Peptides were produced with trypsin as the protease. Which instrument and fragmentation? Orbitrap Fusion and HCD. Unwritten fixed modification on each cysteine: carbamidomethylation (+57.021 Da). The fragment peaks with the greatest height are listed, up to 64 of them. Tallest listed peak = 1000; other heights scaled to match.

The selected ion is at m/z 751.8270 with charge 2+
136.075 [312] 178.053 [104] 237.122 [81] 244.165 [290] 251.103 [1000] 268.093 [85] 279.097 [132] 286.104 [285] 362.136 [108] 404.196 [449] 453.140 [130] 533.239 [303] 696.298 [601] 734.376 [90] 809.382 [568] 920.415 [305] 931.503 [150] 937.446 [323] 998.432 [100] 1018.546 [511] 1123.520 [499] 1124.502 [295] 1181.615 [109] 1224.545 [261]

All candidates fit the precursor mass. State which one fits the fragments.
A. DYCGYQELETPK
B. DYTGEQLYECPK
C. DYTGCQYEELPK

DYTGEQLYECPK, labeled B. Looking at matched b and y ions, we get 3 for A, 9 for B and 4 for C.

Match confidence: 99%
Assigned peaks: {"imm. Y": 136.075, "y2": 244.165, "a2": 251.103, "b2": 279.097, "b3-H2O": 362.136, "y3": 404.196, "int YEC": 453.140, "y4": 533.239, "y5": 696.298, "y6": 809.382, "y7-NH3": 920.415, "y7": 937.446, "y9": 1123.520, "y10": 1224.545}